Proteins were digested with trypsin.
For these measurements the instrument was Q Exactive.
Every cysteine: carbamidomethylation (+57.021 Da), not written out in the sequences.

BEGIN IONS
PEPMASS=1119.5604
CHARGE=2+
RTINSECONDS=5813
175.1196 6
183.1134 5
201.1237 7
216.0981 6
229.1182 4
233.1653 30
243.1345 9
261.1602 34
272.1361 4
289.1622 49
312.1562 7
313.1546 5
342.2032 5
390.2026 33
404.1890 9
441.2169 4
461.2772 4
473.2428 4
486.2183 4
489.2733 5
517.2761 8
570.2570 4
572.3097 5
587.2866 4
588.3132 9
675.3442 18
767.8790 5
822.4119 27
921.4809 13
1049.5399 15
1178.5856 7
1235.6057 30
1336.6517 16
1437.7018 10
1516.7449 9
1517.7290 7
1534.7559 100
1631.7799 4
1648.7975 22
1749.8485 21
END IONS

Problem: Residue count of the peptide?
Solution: Residues: 20.

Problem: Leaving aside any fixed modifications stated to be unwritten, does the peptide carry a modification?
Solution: None.

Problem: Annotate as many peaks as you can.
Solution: 175.12 -> y1 +R; 289.16 -> y2 +N; 404.19 -> y3 +D; 517.28 -> y4 +L; 588.31 -> y5 +A; 675.34 -> y6 +S; 822.41 -> y7 +F; 921.48 -> y8 +V; 1049.54 -> y9 +Q; 1178.59 -> y10 +E; 1235.61 -> y11 +G; 1336.65 -> y12 +T; 1437.70 -> y13 +T; 1534.76 -> y14 +P; 767.88 -> y14²⁺; 1648.80 -> y15 +N; 1749.85 -> y16 +T; 261.16 -> b2 +FL; 390.20 -> b3 +E; 489.27 -> b4 +V; 272.14 -> y2-NH3; 1516.74 -> y14-H2O; 1517.73 -> y14-NH3; 1631.78 -> y15-NH3; 572.31 -> b5-H2O; 233.17 -> a2; 461.28 -> a4; 183.11 -> internal VT-H2O; 201.12 -> internal VT; 216.10 -> internal TN; 229.12 -> internal EV; 243.13 -> internal LE; 342.20 -> internal LEV; 486.22 -> internal PTTGE

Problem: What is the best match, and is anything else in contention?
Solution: FLEVTNPTTGEQVFSALDNR [99%]

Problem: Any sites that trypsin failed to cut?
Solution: Count: 0.

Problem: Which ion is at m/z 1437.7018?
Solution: The identity of the m/z 1437.7018 peak is y13: the last 13 residues (TTGEQVFSALDNR), charge 1+.

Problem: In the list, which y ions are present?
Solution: y1, y2, y3, y4, y5, y6, y7, y8, y9, y10, y11, y12, y13, y14, y15 and y16.

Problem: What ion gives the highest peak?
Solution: The peak at m/z 1534.7559 comes from y14, that is, the last 14 residues (PTTGEQVFSALDNR), charge 1+.